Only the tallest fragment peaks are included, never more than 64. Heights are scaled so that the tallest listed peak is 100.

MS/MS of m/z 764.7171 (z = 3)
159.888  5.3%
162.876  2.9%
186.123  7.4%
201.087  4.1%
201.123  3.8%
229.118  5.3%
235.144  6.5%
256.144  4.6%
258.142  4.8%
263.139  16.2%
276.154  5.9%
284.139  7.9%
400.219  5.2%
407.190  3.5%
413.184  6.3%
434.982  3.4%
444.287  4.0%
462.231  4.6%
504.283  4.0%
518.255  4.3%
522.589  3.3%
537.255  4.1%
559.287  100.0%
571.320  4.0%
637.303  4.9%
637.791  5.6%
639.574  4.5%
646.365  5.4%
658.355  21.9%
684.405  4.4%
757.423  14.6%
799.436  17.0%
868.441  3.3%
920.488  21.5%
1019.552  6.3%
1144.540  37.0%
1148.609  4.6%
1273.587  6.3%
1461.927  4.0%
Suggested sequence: (cam)-KLGQSLDC(cam)NAEVYVVPWEK
Posterior probability: 0.65
Alternatives: K(cam)LGQSLDC(cam)NAEVYVVPWEK - 0.25
Same sequence; the site is what is uncertain.
Protein match: Kininogen-1 (KNG1, P01042)
Precursor neutral mass: 2291.129 Da
Annotated peaks under the best match: {"b1": 186.123, "internal AE": 201.087, "internal SL": 201.123, "internal LD": 229.118, "internal VY-28": 235.144, "internal PW-28": 256.144, "y2-18": 258.142, "internal VY": 263.139, "y2": 276.154, "internal PW": 284.139, "b7(2+)": 400.219, "internal PWE": 413.184, "y3": 462.231, "b9(2+)": 537.255, "y4": 559.287, "b5": 571.320, "y5": 658.355, "b6": 684.405, "y6": 757.423, "b7": 799.436, "y7": 920.488, "y8": 1019.552, "b10": 1144.540, "b11": 1273.587}

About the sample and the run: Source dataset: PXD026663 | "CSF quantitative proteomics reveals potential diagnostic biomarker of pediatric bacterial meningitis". In terms of species, the sample is from Homo sapiens. Recorded for this sample: material: cerebrospinal fluid. The digestion used trypsin. Instrument for these spectra: Q Exactive. The software merged each recognised isotope cluster into one peak at charge 1.